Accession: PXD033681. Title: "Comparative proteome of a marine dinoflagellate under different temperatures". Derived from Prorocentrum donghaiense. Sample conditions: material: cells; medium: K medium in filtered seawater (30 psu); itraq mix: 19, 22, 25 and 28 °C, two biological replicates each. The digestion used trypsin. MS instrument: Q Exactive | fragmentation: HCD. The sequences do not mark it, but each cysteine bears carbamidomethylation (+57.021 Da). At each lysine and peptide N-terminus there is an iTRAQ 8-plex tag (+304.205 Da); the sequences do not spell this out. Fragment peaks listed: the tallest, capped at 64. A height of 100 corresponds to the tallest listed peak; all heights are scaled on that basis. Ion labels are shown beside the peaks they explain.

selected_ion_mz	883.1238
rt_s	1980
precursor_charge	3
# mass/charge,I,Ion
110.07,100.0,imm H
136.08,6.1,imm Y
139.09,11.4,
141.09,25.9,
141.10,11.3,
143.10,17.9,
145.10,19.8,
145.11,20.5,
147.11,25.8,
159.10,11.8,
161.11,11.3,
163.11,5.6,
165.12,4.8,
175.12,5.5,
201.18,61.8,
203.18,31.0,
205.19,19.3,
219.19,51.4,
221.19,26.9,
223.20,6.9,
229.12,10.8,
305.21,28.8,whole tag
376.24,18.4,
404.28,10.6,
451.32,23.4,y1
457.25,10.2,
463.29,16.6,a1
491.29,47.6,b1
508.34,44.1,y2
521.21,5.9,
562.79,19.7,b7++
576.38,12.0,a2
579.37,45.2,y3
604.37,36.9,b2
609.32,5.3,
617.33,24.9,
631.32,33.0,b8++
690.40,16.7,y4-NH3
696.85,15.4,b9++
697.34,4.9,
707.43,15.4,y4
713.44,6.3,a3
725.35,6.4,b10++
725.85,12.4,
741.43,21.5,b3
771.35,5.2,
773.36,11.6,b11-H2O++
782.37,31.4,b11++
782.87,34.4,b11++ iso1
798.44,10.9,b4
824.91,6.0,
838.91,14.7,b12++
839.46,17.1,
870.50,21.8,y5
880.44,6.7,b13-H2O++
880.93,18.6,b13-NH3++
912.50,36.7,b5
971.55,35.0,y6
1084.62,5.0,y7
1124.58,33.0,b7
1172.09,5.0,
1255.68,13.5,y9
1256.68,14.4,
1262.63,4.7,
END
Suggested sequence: WLHGNPDHMGNITYQAGK
Est. probability: 0.99
Molecular formula: C104[13C]14H179N33[15N]2O32S
Precursor error: -3.4 ppm
Share of listed intensity explained: 59%
Cleavages seen: 16 of 17
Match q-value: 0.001
From protein: Uncharacterized protein (PCOR1329_LOCUS34936, A0ABN9T368)